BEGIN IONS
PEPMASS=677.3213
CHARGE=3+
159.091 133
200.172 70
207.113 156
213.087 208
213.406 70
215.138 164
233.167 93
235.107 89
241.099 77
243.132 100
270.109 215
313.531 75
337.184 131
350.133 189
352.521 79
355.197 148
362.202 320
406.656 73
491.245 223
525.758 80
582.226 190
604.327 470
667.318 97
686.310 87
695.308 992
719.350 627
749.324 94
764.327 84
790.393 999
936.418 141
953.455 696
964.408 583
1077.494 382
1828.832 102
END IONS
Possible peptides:
  NEHSNLPDGLYADIETNK	confident
Formula: C86H132N24O33
Precursor error: +1.6 ppm
Explained intensity: 83%
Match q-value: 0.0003
Stretches of unproven order: N1-N5, P7-G9, T16-K18
Fragment matches:
mz,ion
790.393,y7
695.308,b6
953.455,y8
719.350,y6
964.408,b9
604.327,y5
1077.494,b10
362.202,y3
491.245,y4
270.109,int(PDG)
213.087,int(PD)
582.226,b5
350.133,int(YAD)
215.138,int(IE-CO)
207.113,int(YA-CO)
936.418,y8-NH3
243.132,int(IE)
667.318,a6
235.107,int(YA)

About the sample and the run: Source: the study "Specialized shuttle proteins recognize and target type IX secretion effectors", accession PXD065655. Organism of origin: Flavobacterium johnsoniae. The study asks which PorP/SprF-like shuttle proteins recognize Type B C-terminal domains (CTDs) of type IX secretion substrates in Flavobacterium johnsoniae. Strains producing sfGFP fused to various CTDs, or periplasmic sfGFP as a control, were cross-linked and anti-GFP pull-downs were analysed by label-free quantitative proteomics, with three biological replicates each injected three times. Conditions of this sample: strain: CJ1827 (streptomycin-resistant derivative of ATCC 17061); material: cell lysate; medium: Casitone Yeast Extract (CYE); extract: anti-GFP co-immunoprecipitation after DSSO cross-linking. The protease here was trypsin. The instrument was Q Exactive Plus. The software merged each recognised isotope cluster into one peak at charge 1.